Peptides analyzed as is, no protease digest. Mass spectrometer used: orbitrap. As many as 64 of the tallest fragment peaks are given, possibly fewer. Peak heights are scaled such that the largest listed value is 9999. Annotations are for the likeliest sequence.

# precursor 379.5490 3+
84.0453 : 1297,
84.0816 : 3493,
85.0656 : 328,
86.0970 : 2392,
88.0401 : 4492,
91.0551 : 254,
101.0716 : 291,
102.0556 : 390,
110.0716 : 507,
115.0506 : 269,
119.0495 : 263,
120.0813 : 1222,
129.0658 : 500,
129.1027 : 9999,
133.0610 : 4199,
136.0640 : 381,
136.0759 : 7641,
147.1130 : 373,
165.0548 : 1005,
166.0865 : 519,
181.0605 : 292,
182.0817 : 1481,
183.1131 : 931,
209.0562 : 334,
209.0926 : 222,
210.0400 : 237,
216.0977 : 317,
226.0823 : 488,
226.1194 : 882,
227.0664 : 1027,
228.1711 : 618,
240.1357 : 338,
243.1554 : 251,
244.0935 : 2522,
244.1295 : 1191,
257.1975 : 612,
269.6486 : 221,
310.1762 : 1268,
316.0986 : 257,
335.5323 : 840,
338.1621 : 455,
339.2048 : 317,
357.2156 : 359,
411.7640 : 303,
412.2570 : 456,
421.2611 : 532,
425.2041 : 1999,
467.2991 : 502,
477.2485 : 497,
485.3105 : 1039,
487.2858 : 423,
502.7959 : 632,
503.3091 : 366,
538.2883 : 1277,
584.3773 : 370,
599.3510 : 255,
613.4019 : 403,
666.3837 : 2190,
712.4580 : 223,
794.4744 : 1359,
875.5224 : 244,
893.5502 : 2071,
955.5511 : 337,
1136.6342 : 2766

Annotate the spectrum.
y1 (182.08), y2 (310.18), y3 (425.20), y4 (538.29), y4++ (269.65), y5 (666.38), y6 (794.47), y7 (893.55), b2 (244.09), b5 (599.35), b8 (955.55), y8-NH3++ (502.80), b2-H2O (226.08), b2-NH3 (227.07), a1 (88.04), a2 (216.10), p (1136.63), int. VK (228.17), int. DK (244.13), int. KK (257.20), int. KID (357.22), int. KKID (485.31), imm(Q-NH3) (84.05), imm(K-NH3) (84.08), imm(L/I) (86.10), imm(Q) (101.07), imm(Y) (136.08)

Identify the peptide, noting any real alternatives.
{"DQVKKIDKY": "99%"}

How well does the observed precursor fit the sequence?
Calc. m/z 379.5485, error +1.3 ppm.

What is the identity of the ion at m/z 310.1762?
The peak at m/z 310.1762 belongs to y2, i.e. the last 2 residues (KY), charge 1+.